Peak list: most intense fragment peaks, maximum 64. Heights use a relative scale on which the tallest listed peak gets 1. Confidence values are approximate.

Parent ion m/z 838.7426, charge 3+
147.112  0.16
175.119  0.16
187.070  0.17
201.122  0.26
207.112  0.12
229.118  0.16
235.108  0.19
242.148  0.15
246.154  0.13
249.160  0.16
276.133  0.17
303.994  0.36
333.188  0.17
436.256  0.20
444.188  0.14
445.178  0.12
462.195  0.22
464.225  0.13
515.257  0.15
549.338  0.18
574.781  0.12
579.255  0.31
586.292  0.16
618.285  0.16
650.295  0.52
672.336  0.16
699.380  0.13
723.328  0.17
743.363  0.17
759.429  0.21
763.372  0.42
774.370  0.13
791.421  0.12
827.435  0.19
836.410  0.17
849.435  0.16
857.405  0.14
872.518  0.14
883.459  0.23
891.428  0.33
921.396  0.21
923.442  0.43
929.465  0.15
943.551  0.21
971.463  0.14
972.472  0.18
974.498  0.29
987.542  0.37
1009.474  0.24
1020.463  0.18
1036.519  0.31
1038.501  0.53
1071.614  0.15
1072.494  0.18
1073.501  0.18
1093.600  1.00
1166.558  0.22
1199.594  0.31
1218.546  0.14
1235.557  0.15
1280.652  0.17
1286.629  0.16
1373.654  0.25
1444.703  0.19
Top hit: QFGEPLANSQYLQFQLADM[+15.9949]AAR (99%)
Calculated monoisotopic mass: 2513.2009 Da
Bond coverage: 16 of 21
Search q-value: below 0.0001
Taxon: Bos taurus
Precursor neutral mass: 2513.206 Da
Peak labels:
y9 1038.501
y6 650.295
y7 763.372
y8 891.428
y5 579.255
y9-64 974.498
y10 1166.558
b4 462.195
y8-64 827.435
b10 13C 1073.501
b10 1072.494
b7 743.363
b2 276.133
y1 175.119
b6 672.336
y6-64 586.292
b11 1235.557
y5-64 515.257
b11-17 1218.546
b4-18 444.188
b8 857.405
y4 464.225
y2 246.154
y10-18^2 574.781
b4-17 445.178

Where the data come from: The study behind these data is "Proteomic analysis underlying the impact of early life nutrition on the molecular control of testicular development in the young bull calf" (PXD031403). The specimen is from Bos taurus. Experimental condition: material: testes parenchyma. Digestion protease: trypsin. The mass spectrometer used was Q Exactive, with HCD as the fragmentation method.